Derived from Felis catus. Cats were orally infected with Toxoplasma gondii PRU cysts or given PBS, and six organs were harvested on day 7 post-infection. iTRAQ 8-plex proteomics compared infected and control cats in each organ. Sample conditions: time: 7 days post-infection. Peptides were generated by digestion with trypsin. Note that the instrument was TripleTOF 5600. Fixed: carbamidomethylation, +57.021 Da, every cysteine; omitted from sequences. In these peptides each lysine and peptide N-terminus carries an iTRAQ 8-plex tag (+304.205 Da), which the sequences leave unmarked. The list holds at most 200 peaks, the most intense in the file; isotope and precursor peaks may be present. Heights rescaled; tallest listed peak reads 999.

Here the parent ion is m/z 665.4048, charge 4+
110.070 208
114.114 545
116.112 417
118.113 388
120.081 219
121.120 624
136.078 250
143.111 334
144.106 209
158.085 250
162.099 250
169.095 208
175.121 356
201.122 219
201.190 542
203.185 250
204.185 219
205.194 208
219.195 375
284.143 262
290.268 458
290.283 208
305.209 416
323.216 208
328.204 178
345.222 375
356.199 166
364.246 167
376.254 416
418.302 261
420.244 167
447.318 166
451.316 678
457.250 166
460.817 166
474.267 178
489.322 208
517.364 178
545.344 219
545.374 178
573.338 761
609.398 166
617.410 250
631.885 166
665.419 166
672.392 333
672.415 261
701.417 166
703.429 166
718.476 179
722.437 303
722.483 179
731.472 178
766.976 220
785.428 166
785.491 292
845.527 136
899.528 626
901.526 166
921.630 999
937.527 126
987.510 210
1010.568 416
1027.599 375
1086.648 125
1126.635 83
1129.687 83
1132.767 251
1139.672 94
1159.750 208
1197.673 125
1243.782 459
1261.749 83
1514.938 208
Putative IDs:
#1 ALKPAATLSAVQNLVVEGLR (99%)
Elemental formula: C105[13C]14H208N32[15N]2O33; Intensity explained: 43%; Bonds covered: 13 of 19; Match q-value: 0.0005; Precursor neutral mass: 2657.590 Da; Order not shown by the fragments: L2-K3, P4-A5, A6-S9, G18-L19
Ions assigned: b3 at 921.630, y5 at 573.338, y8 at 899.528, reporter ion at 121.120, reporter ion at 114.114, b7-H2O at 1243.782, reporter ion at 116.112, b1 at 376.254, y9-NH3 at 1010.568, reporter ion at 118.113, y3 at 345.222, y9 at 1027.599, y1 at 175.121, y7 at 785.491, y6 at 672.415, b10++ at 766.976, b10-H2O at 1514.938, y4 at 474.267, b9++ at 731.472, y3-NH3 at 328.204, b5++ at 545.374, y4-NH3 at 457.250, y11 at 1197.673